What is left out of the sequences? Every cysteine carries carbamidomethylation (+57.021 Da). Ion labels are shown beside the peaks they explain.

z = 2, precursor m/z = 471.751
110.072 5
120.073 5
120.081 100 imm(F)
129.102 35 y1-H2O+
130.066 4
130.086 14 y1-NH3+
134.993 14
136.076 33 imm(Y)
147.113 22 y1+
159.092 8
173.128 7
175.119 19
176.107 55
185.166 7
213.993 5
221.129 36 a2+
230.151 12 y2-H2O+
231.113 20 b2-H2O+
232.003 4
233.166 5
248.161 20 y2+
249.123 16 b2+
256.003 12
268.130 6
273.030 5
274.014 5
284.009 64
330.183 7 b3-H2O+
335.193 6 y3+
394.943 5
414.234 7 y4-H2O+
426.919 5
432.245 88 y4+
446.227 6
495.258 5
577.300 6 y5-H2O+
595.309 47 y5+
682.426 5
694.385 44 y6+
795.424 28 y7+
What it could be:
  FTVYPSTK, probability 0.99
Modifications: none
Chemical formula: C45H67N9O13
Calculated mass: 941.4858 Da
Share of listed intensity explained: 68%
Bond coverage: 7 of 7
From protein: Hemoglobin subunit mu (HBM, Q6B0K9)
Location: 33-40
Taxon: Homo sapiens
Order taken from the database: none

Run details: Species sampled: Homo sapiens. Fragmented using HCD.